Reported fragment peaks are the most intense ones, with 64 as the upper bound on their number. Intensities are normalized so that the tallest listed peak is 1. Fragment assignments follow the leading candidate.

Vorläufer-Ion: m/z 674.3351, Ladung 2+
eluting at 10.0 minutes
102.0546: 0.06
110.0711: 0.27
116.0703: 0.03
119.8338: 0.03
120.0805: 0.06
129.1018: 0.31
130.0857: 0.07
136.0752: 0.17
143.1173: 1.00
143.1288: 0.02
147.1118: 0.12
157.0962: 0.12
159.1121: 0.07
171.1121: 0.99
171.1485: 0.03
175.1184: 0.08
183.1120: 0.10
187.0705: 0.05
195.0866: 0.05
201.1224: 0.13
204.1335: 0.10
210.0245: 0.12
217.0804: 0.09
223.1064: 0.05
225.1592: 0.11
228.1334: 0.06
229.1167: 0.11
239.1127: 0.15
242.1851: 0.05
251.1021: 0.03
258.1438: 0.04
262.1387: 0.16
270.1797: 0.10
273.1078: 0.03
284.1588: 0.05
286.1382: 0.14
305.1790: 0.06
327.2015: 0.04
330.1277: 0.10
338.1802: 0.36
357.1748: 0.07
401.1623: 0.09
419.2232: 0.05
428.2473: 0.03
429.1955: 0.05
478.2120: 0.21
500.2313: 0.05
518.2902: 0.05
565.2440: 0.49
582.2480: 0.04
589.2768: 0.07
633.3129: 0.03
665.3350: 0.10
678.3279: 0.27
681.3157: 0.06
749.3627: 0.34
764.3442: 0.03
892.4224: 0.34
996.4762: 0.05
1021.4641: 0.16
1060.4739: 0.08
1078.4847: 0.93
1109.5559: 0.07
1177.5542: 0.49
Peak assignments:
102.0546 imm(E)
129.1018 y1-H2O
130.0857 y1-NH3
143.1173 a2
147.1118 y1
157.0962 VG internal
171.1121 b2
183.1120 LS-H2O internal
187.0705 GE internal
201.1224 LS internal
217.0804 SE internal
242.1851 a3
262.1387 y2
270.1797 b3
273.1078 EE[Methyl] internal
286.1382 VGE internal
327.2015 b4
330.1277 GEE[Methyl] internal
401.1623 GEE[Methyl]A internal
429.1955 VGEE[Methyl] internal
478.2120 y4
565.2440 y5
589.2768 y11++
678.3279 y6
749.3627 y7
892.4224 y8
1021.4641 y9
1060.4739 y10-H2O
1078.4847 y10
1177.5542 y11
Top candidate: AVVGEE[Methyl]ALSSEDK [90%]
Modifications: methylation on E6
Error: -0.7 ppm
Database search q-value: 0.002
Residues whose order the peaks leave open: A1-V2, S10-E11

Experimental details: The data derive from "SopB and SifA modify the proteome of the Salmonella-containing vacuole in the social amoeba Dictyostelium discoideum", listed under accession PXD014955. The study covers Dictyostelium discoideum and Salmonella enterica subsp. enterica serovar Typhimurium str. 14028S. Conditions of this sample: fraction: gel slice 5. Proteins were proteolysed with trypsin. Run on Q Exactive, fragmented with HCD.